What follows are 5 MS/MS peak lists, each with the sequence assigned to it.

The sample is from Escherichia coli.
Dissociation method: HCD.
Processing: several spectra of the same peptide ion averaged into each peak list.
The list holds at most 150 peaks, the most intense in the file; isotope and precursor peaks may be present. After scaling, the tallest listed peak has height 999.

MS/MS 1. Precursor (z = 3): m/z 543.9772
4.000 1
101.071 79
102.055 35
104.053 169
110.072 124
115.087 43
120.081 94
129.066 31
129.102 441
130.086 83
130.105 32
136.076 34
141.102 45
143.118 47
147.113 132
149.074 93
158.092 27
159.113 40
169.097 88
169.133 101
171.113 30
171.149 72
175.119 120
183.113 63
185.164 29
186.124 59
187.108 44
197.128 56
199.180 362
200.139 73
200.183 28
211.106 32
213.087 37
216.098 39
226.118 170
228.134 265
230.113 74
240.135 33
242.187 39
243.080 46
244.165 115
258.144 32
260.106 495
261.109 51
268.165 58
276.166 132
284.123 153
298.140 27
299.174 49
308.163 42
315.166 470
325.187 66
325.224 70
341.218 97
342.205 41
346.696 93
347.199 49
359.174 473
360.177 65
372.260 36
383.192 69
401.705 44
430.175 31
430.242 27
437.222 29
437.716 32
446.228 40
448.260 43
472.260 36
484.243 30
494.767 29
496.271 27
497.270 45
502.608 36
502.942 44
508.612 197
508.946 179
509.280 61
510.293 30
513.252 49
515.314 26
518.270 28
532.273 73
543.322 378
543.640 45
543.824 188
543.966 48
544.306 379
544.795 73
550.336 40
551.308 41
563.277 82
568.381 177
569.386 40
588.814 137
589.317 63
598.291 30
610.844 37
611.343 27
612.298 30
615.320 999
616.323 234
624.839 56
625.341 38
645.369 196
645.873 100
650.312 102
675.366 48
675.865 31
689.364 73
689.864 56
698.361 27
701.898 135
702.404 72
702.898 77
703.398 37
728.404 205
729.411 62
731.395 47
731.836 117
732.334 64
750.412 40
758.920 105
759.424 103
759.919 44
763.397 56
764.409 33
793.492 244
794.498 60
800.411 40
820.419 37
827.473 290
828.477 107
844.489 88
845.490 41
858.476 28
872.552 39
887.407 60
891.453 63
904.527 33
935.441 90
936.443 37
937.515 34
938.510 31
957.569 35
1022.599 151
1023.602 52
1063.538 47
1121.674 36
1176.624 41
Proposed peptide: INLILKDEKDTTAR (99%)
Annotation: 175.119 y1, 563.277 y5, 820.419 y7, 935.441 y8, 1063.538 y9, 532.273 y9²⁺, 1176.624 y10, 588.814 y10²⁺, 701.898 y12²⁺, 758.920 y13²⁺, 228.134 b2, 341.218 b3, 728.404 b13²⁺, 158.092 y1-NH3, 430.242 y4-H2O, 401.705 y7-H2O²⁺, 750.412 y13-NH3²⁺, 211.106 b2-NH3, 200.139 a2, 446.228 internal KDTT, 102.055 imm(E), 589.317 y10²⁺ M+1, 702.404 y12²⁺ M+1, 702.898 y12²⁺ M+2, 703.398 y12²⁺ M+3, 759.424 y13²⁺ M+1, 759.919 y13²⁺ M+2, 936.443 y8 M+1

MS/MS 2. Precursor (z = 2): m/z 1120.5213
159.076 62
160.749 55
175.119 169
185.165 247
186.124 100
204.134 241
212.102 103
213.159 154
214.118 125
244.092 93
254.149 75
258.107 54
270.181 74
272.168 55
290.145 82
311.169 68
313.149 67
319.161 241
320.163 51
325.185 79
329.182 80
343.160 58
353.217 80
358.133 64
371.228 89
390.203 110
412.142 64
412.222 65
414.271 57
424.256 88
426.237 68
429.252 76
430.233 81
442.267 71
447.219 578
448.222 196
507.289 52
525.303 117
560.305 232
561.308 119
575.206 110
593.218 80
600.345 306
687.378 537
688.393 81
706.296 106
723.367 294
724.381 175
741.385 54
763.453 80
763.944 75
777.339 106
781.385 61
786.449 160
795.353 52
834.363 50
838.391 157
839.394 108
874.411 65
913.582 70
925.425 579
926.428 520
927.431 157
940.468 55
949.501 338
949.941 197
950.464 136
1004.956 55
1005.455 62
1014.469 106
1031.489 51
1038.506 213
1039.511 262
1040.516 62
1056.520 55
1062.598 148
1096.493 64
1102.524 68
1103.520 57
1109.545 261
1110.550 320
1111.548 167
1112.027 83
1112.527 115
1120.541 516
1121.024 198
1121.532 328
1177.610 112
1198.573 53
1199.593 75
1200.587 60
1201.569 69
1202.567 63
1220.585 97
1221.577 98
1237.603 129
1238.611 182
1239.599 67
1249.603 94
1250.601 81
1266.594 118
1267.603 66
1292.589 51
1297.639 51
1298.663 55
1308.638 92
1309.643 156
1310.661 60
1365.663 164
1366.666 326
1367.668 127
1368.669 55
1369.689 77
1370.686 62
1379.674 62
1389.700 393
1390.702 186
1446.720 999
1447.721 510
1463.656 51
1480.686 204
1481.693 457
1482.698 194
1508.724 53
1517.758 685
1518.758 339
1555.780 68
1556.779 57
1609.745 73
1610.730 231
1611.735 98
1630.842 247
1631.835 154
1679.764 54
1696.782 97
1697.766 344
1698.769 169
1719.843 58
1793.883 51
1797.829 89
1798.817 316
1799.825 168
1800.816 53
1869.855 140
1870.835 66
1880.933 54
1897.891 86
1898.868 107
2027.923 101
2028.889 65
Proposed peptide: NVEPYEELGLAEDKFTDDR (90%)
Annotation: 175.119 y1, 290.145 y2, 781.385 y6, 1096.493 y9, 1266.594 y11, 1379.674 y12, 1508.724 y13, 1897.891 y16, 214.118 b2, 343.160 b3, 1004.956 y17-H2O²⁺, 1198.573 b11-NH3, 186.124 a2, 1005.455 y17-H2O²⁺ M+1, 1199.593 b11-NH3 M+1, 1200.587 b11-NH3 M+2, 1267.603 y11 M+1, 1898.868 y16 M+1

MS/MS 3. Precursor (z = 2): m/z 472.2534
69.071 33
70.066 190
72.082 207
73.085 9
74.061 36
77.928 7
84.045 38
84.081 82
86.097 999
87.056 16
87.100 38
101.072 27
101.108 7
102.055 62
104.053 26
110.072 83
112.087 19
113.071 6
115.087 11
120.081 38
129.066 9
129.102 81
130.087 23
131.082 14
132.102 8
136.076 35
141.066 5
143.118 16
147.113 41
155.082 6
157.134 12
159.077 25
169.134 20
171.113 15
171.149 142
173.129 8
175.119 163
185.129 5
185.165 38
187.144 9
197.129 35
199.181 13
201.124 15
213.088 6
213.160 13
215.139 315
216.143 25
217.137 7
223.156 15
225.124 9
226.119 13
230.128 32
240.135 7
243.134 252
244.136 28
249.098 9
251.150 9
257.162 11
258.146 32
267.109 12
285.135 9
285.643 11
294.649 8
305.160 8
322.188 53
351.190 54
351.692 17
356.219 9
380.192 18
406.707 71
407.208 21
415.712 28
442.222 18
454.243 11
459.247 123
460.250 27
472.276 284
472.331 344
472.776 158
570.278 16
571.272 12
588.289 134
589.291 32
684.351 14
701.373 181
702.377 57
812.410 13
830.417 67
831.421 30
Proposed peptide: IEIEHFR (99%)
Annotation: 175.119 y1, 322.188 y2, 459.247 y3, 588.289 y4, 294.649 y4²⁺, 701.373 y5, 351.190 y5²⁺, 830.417 y6, 415.712 y6²⁺, 243.134 b2, 356.219 b3, 305.160 y2-NH3, 442.222 y3-NH3, 570.278 y4-H2O, 285.643 y4-H2O²⁺, 684.351 y5-NH3, 812.410 y6-H2O, 406.707 y6-H2O²⁺, 225.124 b2-H2O, 215.139 a2, 249.098 internal EH-H2O, 267.109 internal EH, 285.135 internal HF, 380.192 internal IEH, 84.045 imm(E-H2O), 86.097 imm(L/I), 102.055 imm(E), 110.072 imm(H), 112.087 imm(R-NH3), 120.081 imm(F), 87.100 imm(L/I) M+1, 216.143 a2 M+1, 244.136 b2 M+1, 351.692 y5²⁺ M+1, 407.208 y6-H2O²⁺ M+1, 460.250 y3 M+1, 571.272 y4-H2O M+1, 589.291 y4 M+1, 702.377 y5 M+1, 831.421 y6 M+1

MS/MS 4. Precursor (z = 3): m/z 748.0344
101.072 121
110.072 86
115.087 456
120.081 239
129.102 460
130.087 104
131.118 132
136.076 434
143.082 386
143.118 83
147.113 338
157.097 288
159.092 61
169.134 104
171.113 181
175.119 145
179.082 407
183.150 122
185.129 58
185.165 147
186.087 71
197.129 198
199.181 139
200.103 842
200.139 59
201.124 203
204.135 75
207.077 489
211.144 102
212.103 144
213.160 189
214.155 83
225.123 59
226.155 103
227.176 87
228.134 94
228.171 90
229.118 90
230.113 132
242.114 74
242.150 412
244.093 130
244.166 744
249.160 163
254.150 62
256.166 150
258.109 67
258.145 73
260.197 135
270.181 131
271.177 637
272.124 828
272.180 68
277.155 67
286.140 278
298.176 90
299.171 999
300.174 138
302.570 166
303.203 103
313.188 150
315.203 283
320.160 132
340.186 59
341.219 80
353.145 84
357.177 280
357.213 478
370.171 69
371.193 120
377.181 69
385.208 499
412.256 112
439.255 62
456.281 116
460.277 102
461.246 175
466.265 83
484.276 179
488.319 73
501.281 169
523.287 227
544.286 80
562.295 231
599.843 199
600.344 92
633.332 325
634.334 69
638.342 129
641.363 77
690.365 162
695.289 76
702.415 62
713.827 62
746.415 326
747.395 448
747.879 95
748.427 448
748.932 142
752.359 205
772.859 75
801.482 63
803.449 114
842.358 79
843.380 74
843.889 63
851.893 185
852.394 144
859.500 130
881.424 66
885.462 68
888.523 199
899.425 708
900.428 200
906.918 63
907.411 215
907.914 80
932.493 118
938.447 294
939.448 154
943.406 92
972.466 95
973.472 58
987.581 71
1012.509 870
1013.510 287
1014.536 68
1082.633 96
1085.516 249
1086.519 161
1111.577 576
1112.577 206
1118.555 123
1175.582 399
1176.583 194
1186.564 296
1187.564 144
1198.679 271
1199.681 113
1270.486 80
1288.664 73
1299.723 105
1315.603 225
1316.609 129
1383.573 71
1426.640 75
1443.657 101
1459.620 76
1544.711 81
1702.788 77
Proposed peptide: [Carbamyl]-VGVLQGTTQETFGNEHWAPK (99%)
Annotation: 147.113 y1, 244.166 y2, 315.203 y3, 501.281 y4, 638.342 y5, 881.424 y7, 938.447 y8, 1085.516 y9, 1186.564 y10, 1315.603 y11, 1443.657 y12, 1544.711 y13, 772.859 y13²⁺, 1702.788 y15, 851.893 y15²⁺, 972.466 y17²⁺, 143.082 b1, 200.103 b2, 299.171 b3, 412.256 b4, 129.102 y1-H2O, 130.087 y1-NH3, 226.155 y2-H2O, 298.176 y3-NH3, 1426.640 y12-NH3, 713.827 y12-NH3²⁺, 843.380 y15-NH3²⁺, 906.918 y16-H2O²⁺, 907.411 y16-NH3²⁺, 523.287 b5-NH3, 115.087 a1, 271.177 a3, 270.181 internal GVL, 341.219 internal VLQ, 101.072 imm(Q), 110.072 imm(H), 120.081 imm(F), 159.092 imm(W), 272.180 a3 M+1, 300.174 b3 M+1, 843.889 y15-NH3²⁺ M+1, 852.394 y15²⁺ M+1, 907.914 y16-NH3²⁺ M+1, 939.448 y8 M+1, 1086.519 y9 M+1, 1187.564 y10 M+1, 1316.609 y11 M+1

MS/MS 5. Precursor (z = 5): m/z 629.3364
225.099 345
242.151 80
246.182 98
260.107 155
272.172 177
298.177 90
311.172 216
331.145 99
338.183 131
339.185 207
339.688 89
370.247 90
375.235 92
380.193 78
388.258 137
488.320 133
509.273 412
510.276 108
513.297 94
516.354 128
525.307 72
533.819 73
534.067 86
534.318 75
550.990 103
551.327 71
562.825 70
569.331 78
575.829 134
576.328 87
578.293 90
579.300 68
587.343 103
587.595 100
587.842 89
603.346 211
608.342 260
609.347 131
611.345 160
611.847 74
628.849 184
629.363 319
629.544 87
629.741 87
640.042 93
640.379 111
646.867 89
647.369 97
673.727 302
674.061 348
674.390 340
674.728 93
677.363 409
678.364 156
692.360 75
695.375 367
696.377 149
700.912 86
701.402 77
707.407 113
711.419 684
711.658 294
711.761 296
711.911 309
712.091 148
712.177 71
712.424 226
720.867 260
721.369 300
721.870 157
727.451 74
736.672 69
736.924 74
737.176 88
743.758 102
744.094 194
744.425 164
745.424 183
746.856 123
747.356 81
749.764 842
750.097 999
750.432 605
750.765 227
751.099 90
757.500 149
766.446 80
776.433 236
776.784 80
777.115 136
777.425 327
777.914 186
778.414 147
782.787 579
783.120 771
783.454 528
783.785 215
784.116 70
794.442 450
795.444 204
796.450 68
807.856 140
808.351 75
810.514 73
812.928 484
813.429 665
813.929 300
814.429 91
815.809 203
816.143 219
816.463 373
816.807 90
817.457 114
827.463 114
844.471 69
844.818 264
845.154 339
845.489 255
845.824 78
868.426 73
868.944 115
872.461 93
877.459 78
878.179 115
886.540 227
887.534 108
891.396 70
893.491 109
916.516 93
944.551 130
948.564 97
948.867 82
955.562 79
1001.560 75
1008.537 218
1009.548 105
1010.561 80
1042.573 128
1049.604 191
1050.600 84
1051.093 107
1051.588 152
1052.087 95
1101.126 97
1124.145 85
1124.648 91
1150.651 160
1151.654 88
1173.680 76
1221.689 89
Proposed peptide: SHIQFYDGIKTSDIHETIIKAAADLISR (90%)
Annotation: 375.235 y3, 488.320 y4, 603.346 y5, 745.424 y7, 816.463 y8, 944.551 y9, 700.912 y13²⁺, 513.297 y14³⁺, 550.990 y15³⁺, 225.099 b2, 338.183 b3, 891.396 b7, 746.856 b13²⁺, 817.457 y15-NH3²⁺, 551.327 y15³⁺ M+1, 701.402 y13²⁺ M+1, 747.356 b13²⁺ M+1